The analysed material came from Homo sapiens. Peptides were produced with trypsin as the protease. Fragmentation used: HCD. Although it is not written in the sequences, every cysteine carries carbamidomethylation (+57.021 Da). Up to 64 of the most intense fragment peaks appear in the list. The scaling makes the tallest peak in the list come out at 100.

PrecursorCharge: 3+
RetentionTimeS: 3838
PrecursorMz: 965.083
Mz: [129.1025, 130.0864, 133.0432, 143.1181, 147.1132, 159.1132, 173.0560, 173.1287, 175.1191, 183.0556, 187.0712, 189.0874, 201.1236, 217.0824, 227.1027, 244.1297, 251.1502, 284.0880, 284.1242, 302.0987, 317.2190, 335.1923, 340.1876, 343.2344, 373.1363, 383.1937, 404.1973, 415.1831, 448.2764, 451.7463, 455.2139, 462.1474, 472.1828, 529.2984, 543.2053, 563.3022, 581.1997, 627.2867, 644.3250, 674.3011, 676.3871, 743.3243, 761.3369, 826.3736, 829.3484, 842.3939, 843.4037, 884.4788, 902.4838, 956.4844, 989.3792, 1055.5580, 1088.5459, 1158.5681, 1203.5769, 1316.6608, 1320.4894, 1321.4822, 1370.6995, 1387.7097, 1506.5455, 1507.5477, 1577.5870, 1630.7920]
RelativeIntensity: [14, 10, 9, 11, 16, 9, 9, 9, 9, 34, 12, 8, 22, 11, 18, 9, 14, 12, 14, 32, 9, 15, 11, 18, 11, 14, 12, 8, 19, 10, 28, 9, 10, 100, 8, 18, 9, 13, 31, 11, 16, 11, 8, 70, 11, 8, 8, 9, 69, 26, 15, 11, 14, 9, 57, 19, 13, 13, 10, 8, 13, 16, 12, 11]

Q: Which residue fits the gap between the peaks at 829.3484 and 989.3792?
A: Spacing 160.0308 -> cysteine (C) with carbamidomethylation, residue mass 160.0306.

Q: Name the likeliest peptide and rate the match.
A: LHGGFDSDCSEDGEALN[Deamidated]GEPELDLTSK
Assignment confidence: 99%
Alternatives: -

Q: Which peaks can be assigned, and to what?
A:
129.10,y1-H2O
130.09,y1-NH3
133.04,immonium C(cam)
147.11,y1
251.15,b2
284.09,EDG-H2O internal
284.12,GEP internal
302.10,EDG internal
335.19,y3
340.19,PEL internal
373.14,DGEA internal
415.18,b8++
448.28,y4
451.75,y8++
455.21,PELD internal
563.30,y5
627.29,b6
676.39,y6
829.35,b8
884.48,y8-H2O
902.48,y8
989.38,b9
1088.55,y10
1203.58,y11
1316.66,y12
1320.49,b12
1321.48,b12 isotope
1387.71,y13
1506.55,b14
1507.55,b14 isotope
1577.59,b15

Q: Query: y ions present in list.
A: y1, y3, y4, y5, y6, y8, y10, y11, y12 and y13.